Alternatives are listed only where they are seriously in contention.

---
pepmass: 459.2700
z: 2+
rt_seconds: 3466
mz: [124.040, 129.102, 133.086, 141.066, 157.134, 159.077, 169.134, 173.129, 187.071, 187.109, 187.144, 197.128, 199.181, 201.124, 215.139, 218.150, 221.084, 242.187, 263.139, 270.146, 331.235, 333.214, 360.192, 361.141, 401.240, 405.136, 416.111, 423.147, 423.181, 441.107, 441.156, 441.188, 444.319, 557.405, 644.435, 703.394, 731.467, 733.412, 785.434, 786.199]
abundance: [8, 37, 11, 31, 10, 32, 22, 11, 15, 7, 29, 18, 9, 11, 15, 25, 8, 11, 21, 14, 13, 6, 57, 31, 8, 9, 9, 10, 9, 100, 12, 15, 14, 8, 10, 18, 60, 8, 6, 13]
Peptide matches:
1. GESSLILKA: 99%
Modifications: none | Molecular formula: C40H72N10O14 | Calculated monoisotopic mass: 916.5229 Da | Mass error: +2.7 ppm | Protein match: Activin receptor type-1-like (ACVRL1, P37023) | Protein's organism: Homo sapiens
Annotation: 159.077 [a2] | 187.071 [b2] | 201.124 [y2-NH3] | 218.150 [y2] | 331.235 [y3] | 401.240 [internal SSLI] | 444.319 [y4] | 557.405 [y5] | 644.435 [y6] | 731.467 [y7]

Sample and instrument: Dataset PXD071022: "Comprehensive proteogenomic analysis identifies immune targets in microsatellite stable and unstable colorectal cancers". Organism(s): Homo sapiens. Sample conditions: material: primary tumor tissue (large intestine); clinical group: mucinous adenocarcinoma; extract: HLA class I peptides (W6/32 immunoprecipitation). Protease treatment was omitted before the peptides were measured. MS/MS acquired on Orbitrap Ascend.